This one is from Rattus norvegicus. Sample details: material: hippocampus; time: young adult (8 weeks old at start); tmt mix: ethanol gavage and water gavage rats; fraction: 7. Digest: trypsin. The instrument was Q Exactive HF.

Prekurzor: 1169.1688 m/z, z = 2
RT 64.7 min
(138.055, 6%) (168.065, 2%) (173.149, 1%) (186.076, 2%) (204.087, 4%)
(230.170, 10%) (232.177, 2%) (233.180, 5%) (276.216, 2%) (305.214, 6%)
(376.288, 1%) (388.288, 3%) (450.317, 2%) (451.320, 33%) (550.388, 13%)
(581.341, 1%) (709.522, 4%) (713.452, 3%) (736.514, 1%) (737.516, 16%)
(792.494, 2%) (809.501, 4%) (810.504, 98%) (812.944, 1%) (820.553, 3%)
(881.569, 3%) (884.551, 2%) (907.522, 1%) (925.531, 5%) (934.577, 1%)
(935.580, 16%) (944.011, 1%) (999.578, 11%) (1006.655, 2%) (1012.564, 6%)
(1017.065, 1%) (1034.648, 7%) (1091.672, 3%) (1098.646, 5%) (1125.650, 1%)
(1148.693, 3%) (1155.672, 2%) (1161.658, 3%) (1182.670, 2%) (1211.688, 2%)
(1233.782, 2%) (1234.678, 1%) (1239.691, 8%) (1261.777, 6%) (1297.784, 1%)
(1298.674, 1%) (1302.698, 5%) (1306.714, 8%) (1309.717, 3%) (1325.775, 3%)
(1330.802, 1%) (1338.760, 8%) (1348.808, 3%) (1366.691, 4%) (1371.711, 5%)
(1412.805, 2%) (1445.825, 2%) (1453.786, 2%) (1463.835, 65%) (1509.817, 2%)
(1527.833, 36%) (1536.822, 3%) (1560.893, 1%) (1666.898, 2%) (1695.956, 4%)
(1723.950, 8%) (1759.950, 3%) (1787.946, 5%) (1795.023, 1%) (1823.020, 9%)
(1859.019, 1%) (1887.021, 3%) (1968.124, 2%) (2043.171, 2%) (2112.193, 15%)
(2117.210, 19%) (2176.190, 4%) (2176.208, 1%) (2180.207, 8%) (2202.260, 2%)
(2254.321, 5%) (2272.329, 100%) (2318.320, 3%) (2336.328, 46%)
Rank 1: [TMTpro]-K[TMTpro]M[Oxidation]DVGGLSDPYVK[TMTpro] (99%)
Mods: a TMTpro tag on the N-terminus, a TMTpro tag on K1, oxidation on M2 and a TMTpro tag on K13
Chemical formula: C86[13C]21H176N18[15N]6O30S
Calculated monoisotopic mass: 2336.3232 Da
Error: -0.0 ppm
Intensity explained: 58%
Bonds covered: 12 of 12
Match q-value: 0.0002
Observed mass: 2336.323 Da
Peaks accounted for:
* 810.504 = y4+
* 1463.835 = b9-CH4SO+
* 1527.833 = b9+
* 451.320 = y1+
* 737.516 = b1+
* 935.580 = b3-CH4SO+
* 550.388 = y2+
* 999.578 = b3+
* 1823.020 = b12-CH4SO+
* 1239.691 = y9+
* 1723.950 = b11-CH4SO+
* 1338.760 = y10+
* 1034.648 = b4-CH4SO+
* 305.214 = tag ion
* 1012.564 = y6+
* 1261.777 = b7-CH4SO+
* 925.531 = y5+
* 1098.646 = b4+
* 1787.946 = b11+
* 709.522 = a1+
* 1325.775 = b7+
* 1091.672 = b5-CH4SO+
* 713.452 = y3+
* 1148.693 = b6-CH4SO+
* 1348.808 = b8-CH4SO+
* 1536.822 = y12-CH4SO+
* 820.553 = b2-CH4SO+
* 1887.021 = b12+
* 1759.950 = a11+
* 1182.670 = y8+
* 1453.786 = y11+
* 1509.817 = b9-H2O+
* 1412.805 = b8+
* 884.551 = b2+
* 1155.672 = b5+
* 792.494 = y4-H2O+
* 1859.019 = a12+
* 1125.650 = y7+
* 1297.784 = a7+
* 1560.893 = b10-CH4SO+
* 907.522 = y5-H2O+
* 944.011 = b12++
* 812.944 = b10++